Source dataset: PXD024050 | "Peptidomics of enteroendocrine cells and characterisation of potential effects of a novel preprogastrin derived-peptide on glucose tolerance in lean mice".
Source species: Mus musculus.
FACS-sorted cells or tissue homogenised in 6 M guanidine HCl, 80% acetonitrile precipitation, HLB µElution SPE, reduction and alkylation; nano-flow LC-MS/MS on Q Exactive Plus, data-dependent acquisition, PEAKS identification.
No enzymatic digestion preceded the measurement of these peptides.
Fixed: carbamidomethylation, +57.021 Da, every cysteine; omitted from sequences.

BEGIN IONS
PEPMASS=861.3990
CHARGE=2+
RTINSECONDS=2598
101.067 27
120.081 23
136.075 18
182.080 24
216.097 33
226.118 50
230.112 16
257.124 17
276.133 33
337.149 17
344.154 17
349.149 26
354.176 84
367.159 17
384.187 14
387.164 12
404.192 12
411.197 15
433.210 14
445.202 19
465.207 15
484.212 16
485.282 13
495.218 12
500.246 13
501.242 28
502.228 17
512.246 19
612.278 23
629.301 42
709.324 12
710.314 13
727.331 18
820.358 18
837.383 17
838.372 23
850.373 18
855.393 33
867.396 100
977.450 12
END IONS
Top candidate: SQQTGPQQPQQFQGY (prob. 98%)
Molecular formula: C74H108N22O26 | Calculated mass: 1720.7805 Da | Share of listed intensity explained: 79% | Bonds covered: 8 of 14 | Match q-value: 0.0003
Fragment matches: 182.08 (y1), 367.16 (y3), 867.40 (y7), 216.10 (b2), 344.15 (b3), 445.20 (b4), 502.23 (b5), 727.33 (b7), 855.39 (b8), 349.15 (y3-H2O), 850.37 (y7-NH3), 484.21 (b5-H2O), 709.32 (b7-H2O), 710.31 (b7-NH3), 837.38 (b8-H2O), 838.37 (b8-NH3), 226.12 (internal PQ), 230.11 (internal QT), 257.12 (internal QQ), 276.13 (internal QF), 354.18 (internal PQQ), 384.19 (internal QTGP), 404.19 (internal QQF), 411.20 (internal GPQQ), 501.24 (internal PQQF), 629.30 (internal PQQFQ), 120.08 (immonium F), 136.08 (immonium Y)